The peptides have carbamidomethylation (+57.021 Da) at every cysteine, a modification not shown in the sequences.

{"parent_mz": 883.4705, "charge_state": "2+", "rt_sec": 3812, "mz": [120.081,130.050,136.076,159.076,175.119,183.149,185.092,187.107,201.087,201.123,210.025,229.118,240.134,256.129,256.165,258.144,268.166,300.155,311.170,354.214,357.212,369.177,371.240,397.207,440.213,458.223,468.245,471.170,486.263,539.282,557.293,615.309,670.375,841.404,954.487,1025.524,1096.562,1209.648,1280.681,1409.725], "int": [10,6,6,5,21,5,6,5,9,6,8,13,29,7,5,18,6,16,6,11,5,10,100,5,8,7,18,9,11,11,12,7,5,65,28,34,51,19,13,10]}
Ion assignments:
y1 +R: 175.119
y3 +PV: 371.240
y5 +ED: 615.309
y7 +PE: 841.404
y8 +L: 954.487
y9 +A: 1025.524
y10 +A: 1096.562
y11 +I: 1209.648
y13 +EA: 1409.725
b2 +AS: 159.076
b3 +V: 258.144
b4 +V: 357.212
b6 +EA: 557.293
b7 +I: 670.375
b13: 1280.681
y3-NH3: 354.214
b3-H2O: 240.134
b5-H2O: 468.245
b6-H2O: 539.282
int(SV): 187.107
int(EA): 201.087
int(VE-CO): 201.123
int(VE): 229.118
int(AIA): 256.165
int(VEA): 300.155
int(PEED): 471.170
Proposed peptide: ASVVEAIAALPEEDPVR
Certainty: 0.99
Could also be: nothing close
Modifications: none
Formula: C77H128N20O27
Calculated mass: 1764.9258 Da
Cleavages seen: 12 of 16
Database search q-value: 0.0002
Measured neutral mass: 1764.926 Da
Order taken from the database: A1-S2, E5-A6, P11-E12, P15-V16

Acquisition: The biological source of the sample is Synechococcus elongatus PCC 7942 = FACHB-805. The sample: strain: PCC 7942; material: isolated thylakoid membranes; genotype: wild type; medium: BG11; treatment: growth light (40 µmol photons m-2 s-1); time: 14 days. Enzyme used for proteolysis: trypsin. MS/MS acquired on Q Exactive.